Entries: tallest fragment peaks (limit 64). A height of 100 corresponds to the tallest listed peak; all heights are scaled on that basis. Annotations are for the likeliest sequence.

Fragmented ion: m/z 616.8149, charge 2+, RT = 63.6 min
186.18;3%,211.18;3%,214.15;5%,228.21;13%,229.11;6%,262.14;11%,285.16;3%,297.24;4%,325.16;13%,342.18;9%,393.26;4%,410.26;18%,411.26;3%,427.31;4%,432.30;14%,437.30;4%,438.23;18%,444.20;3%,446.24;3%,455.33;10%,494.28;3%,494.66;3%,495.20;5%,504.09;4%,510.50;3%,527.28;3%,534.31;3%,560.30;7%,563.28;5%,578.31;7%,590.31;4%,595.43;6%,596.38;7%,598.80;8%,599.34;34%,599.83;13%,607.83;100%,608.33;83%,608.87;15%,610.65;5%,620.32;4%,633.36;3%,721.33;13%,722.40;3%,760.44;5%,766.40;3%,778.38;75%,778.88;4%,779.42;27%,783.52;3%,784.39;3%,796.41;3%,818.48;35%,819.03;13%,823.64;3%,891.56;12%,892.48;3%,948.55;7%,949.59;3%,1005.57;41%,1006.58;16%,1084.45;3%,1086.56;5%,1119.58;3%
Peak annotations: prec-H2O^2 607.83; y8 778.38; y11 1005.57; b5-NH3 438.23; y11 isotope 1006.58; y4 432.30; y7 721.33; b2 228.21; b4-NH3 325.16; y9 891.56; y2 262.14; b5 455.33; b4 342.18; y10 948.55; y12^2 560.30; b7-NH3 596.38; b7-H2O 595.43; y5 563.28; y8-H2O 760.44; b12 1086.56; a5 427.31; b5-H2O 437.30; y6 620.32; b3 285.16; y9 isotope 892.48; y12 1119.58; b9-NH3 784.39; b6-H2O 494.28; y7 isotope 722.40; b2-NH3 211.18; b9-H2O 783.52; y10 isotope 949.59; y9^2 446.24
Suggested sequence: LNGGLGTGMGLDK [0.99]
Elemental formula: C51H89N15O18S | Theoretical neutral mass: 1231.6231 Da | Precursor error: -6.3 ppm | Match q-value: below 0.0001 | Protein match: UTP--glucose-1-phosphate uridylyltransferase (AB1Y20_007697, A0AB34IXM8) | Stretches of unproven order: G10-L11

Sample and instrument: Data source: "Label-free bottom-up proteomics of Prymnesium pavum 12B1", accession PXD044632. Species of origin: Prymnesium parvum. The digestion used trypsin. Fragmentation by CID; spectra measured on Orbitrap Fusion. The fragment scans are low resolution (about ±0.5 m/z).